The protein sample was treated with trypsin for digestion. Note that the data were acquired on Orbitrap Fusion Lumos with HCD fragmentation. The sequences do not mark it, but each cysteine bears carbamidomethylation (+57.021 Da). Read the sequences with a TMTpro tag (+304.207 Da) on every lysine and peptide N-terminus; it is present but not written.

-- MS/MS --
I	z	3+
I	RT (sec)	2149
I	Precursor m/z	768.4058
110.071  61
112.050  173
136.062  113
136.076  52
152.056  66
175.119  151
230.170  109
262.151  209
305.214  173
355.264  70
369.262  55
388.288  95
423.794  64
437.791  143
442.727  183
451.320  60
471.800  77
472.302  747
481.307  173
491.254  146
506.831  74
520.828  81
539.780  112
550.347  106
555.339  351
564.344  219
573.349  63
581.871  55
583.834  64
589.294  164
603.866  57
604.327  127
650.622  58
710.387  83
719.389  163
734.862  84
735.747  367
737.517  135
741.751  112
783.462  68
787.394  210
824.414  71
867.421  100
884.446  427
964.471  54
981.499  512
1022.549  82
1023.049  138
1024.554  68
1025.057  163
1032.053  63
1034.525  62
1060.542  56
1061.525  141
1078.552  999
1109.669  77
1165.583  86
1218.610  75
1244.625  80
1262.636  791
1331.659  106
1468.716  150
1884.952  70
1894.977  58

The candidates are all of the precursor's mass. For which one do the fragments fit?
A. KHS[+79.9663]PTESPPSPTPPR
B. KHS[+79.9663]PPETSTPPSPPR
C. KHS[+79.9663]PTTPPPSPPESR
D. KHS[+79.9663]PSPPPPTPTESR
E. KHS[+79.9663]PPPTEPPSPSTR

Choice D, KHS[+79.9663]PSPPPPTPTESR.

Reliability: confident, 98%
Assignments: 175.119 is y1 +R, 262.151 is y2 +S, 589.294 is y5 +PTE, 787.394 is y7 +PT, 884.446 is y8 +P, 442.727 is y8++, 981.499 is y9 +P, 491.254 is y9++, 1078.552 is y10 +P, 539.780 is y10++, 1165.583 is y11 +S, 1262.636 is y12 +P, 737.517 is b1 +K, 369.262 is b1++, 437.791 is b2++ +H, 710.387 is b7++, 867.421 is y8-NH3, 964.471 is y9-NH3, 1060.542 is y10-H2O, 1061.525 is y10-NH3, 1244.625 is y12-H2O, 1331.659 is y13-H3PO4, 1468.716 is y14-H3PO4, 734.862 is y14-H3PO4++, 1024.554 is b3-NH3, 472.302 is b3-H3PO4++, 520.828 is b4-H3PO4++, 564.344 is b5-H3PO4++, 604.327 is b5-H2O++, 735.747 is precursor-H3PO4+++, 110.071 is imm. H, 305.214 is intact tag